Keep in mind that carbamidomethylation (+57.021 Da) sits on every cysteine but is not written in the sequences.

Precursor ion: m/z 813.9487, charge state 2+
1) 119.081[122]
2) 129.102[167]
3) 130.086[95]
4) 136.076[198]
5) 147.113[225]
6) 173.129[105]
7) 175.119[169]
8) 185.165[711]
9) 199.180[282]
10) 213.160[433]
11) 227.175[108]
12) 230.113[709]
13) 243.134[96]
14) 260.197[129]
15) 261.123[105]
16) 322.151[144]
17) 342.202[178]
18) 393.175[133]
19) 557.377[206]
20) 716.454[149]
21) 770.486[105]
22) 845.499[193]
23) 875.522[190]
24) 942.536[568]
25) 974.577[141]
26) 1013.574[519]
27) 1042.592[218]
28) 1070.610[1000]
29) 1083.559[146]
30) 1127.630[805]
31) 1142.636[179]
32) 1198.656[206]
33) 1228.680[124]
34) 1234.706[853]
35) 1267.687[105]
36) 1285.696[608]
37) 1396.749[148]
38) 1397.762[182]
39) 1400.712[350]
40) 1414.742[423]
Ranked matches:
1) VIEGTGPGAETIELIK (99%)
Chemical formula: C72H123N17O25 | Intensity explained: 51% | Backbone bonds with an ion: 9 of 15 | Measured neutral mass: 1625.883 Da | Residues the ladder does not order: V1-I2, P7-A9, T11-L14
Assignments: {"129.102": "y(1)-H2O+", "130.086": "y(1)-NH3+", "147.113": "y(1)+", "185.165": "a(2)+", "199.180": "int. LI-CO", "213.160": "b(2)+", "227.175": "int. LI", "243.134": "int. IE", "260.197": "y(2)+", "342.202": "b(3)+", "716.454": "y(6)+", "845.499": "y(7)+", "1070.610": "y(10)+", "1127.630": "y(11)+", "1228.680": "y(12)+", "1267.687": "y(13)-H2O+", "1285.696": "y(13)+", "1414.742": "y(14)+"}

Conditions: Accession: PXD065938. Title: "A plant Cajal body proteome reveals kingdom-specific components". Sample origin: Nicotiana benthamiana. Sample conditions: material: leaf nuclear fractions and isolated Cajal bodies; extract: fluorescence-activated sorted nuclei and particles, crosslink reversed; method: label-free, Orbitrap Exploris 480, top20 HCD; pooled peak list. enzyme=trypsin. Note that fragments of known charge are reported as if singly charged.